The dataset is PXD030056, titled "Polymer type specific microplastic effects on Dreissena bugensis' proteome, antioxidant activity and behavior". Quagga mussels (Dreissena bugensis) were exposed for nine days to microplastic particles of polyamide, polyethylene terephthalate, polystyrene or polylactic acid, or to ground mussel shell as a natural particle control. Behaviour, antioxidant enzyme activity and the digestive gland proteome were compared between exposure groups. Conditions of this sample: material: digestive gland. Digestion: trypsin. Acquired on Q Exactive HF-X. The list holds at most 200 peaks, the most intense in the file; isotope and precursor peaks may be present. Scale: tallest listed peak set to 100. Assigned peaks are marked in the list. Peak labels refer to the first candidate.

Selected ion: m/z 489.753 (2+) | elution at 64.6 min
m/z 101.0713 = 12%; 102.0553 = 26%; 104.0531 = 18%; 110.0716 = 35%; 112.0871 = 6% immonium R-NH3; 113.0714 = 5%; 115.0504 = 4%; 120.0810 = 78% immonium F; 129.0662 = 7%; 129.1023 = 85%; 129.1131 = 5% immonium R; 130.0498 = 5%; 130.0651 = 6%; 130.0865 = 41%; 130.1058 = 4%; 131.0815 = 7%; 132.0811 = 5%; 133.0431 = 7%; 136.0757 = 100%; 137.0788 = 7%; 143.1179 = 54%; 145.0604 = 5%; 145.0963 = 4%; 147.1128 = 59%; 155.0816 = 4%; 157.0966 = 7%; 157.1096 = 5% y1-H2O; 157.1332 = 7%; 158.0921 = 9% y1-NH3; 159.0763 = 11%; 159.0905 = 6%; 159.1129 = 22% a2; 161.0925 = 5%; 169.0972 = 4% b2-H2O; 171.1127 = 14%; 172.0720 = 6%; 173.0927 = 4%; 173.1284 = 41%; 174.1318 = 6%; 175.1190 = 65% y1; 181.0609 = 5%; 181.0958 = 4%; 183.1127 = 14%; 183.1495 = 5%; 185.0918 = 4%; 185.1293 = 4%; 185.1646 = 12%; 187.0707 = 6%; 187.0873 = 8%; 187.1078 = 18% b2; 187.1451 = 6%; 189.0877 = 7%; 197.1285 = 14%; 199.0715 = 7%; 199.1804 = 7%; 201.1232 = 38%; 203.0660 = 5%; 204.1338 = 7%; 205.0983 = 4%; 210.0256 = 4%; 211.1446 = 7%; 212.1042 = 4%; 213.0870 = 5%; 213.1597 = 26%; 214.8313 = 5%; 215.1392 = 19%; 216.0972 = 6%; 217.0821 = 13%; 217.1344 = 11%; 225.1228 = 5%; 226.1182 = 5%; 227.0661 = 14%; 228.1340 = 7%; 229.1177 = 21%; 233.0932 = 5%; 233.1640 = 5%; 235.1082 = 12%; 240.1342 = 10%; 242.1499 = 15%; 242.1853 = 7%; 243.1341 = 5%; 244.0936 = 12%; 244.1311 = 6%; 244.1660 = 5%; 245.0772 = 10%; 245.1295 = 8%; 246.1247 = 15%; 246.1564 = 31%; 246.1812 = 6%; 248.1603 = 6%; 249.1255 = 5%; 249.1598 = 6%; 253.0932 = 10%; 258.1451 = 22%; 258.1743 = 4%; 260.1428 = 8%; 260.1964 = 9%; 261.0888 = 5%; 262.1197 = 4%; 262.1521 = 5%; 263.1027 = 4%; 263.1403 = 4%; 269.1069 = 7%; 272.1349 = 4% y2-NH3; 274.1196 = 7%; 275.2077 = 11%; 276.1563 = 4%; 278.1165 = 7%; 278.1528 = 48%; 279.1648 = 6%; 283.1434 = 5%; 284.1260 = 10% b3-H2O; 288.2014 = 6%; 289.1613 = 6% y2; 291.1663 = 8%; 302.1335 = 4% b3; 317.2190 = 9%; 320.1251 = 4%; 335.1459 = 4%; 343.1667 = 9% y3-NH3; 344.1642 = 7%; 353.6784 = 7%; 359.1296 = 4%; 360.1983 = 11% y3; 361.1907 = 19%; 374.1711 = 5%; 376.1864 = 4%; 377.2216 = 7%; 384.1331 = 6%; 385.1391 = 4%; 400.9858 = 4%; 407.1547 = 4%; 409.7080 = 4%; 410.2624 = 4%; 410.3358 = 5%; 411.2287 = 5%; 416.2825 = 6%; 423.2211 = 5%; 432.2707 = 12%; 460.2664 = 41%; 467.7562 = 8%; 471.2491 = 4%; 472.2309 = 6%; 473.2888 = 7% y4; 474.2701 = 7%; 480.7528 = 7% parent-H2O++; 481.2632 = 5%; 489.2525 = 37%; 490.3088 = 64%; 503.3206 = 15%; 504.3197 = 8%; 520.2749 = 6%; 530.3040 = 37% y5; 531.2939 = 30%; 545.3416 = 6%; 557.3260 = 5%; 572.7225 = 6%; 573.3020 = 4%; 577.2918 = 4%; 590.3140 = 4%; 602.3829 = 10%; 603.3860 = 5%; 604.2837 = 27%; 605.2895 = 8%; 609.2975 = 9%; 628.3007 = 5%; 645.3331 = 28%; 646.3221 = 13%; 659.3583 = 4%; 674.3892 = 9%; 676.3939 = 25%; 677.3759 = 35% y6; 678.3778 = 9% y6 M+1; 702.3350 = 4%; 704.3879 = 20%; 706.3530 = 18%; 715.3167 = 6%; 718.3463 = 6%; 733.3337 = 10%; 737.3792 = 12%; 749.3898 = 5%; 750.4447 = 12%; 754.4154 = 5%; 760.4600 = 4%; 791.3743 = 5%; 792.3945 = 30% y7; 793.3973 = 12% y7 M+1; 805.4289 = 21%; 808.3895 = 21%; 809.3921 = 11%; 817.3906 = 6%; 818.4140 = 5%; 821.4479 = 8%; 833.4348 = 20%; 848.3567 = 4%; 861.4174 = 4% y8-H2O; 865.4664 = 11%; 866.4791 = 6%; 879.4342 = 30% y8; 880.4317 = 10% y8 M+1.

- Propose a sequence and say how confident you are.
  VSDFGLANR (99%)

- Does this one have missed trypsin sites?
  None were missed.

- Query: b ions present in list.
  b2 and b3.

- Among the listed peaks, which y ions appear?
  y1, y2, y3, y4, y5, y6, y7 and y8.